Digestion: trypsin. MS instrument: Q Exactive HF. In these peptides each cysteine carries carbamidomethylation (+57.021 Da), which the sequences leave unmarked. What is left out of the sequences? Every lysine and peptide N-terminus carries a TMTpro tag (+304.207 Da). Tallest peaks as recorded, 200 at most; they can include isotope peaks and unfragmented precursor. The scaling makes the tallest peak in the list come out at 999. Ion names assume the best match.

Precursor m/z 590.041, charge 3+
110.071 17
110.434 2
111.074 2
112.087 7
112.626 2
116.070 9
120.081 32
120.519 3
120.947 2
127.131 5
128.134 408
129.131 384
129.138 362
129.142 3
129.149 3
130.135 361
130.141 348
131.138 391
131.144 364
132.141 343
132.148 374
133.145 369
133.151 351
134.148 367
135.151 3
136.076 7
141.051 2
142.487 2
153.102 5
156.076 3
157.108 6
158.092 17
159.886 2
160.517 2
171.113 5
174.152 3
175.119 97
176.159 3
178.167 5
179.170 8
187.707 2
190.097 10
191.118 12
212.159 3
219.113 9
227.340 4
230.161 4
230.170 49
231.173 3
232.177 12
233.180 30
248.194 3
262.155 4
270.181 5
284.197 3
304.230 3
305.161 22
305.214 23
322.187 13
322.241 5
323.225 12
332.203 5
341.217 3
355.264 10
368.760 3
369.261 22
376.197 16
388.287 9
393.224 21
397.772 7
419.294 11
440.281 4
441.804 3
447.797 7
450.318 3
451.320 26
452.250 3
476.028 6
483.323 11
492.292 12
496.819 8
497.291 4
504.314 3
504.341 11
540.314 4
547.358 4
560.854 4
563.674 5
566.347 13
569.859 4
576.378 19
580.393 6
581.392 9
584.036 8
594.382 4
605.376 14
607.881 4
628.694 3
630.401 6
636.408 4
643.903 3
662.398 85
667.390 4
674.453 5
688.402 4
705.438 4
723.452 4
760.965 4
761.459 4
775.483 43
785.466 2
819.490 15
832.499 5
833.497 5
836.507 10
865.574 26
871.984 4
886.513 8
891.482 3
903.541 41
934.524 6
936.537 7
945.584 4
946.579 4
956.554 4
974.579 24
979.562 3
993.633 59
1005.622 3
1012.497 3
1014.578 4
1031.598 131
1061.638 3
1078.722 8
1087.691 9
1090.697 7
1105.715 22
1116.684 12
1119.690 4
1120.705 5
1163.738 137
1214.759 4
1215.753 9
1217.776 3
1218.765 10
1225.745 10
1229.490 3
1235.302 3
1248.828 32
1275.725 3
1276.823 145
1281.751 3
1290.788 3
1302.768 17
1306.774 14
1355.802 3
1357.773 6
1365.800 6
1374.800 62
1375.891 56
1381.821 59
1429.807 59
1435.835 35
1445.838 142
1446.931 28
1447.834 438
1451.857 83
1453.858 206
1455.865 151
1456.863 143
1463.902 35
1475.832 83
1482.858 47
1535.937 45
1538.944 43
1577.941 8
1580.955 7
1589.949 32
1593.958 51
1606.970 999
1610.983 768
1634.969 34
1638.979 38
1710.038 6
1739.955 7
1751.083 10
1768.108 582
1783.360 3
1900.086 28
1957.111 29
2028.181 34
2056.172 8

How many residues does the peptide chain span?
Peptide length = 11 residues.

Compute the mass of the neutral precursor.
Subtract 1.00728 from the m/z and multiply the result by 3: 1767.101 Da.

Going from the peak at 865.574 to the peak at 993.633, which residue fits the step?
The residue mass of glutamine (Q) is 128.059, which matches the gap of 128.059.

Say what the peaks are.
175.119 [y1]; 322.187 [y2]; 393.224 [y3]; 492.292 [y4]; 605.376 [y5]; 662.398 [y6]; 775.483 [y7]; 903.541 [y8]; 974.579 [y9]; 1031.598 [y10]; 369.261 [b1²⁺]; 397.772 [b2²⁺]; 865.574 [b3]; 993.633 [b4]; 1163.738 [b6]; 1276.823 [b7]; 1375.891 [b8]; 1446.931 [b9]; 157.108 [y1-H2O]; 158.092 [y1-NH3]; 305.161 [y2-NH3]; 376.197 [y3-NH3]; 886.513 [y8-NH3]; 1014.578 [y10-NH3]; 630.401 [b7-NH3²⁺]; 1248.828 [a7]; 584.036 [prec-H2O³⁺]; 1768.108 [prec]; 112.087 [Imm-R-NH3]; 120.081 [Imm-F]; 305.214 [whole tag]; 127.131 [tag reporter]; 128.134 [tag reporter]; 129.131 [tag reporter]; 129.138 [tag reporter]; 129.142 [tag reporter]; 130.135 [tag reporter]; 130.141 [tag reporter]; 131.138 [tag reporter]; 131.144 [tag reporter]; 132.141 [tag reporter]; 132.148 [tag reporter]; 133.145 [tag reporter]; 133.151 [tag reporter]; 134.148 [tag reporter]; 135.151 [tag reporter]

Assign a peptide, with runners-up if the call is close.
KGAQLGLVAFR [0.99]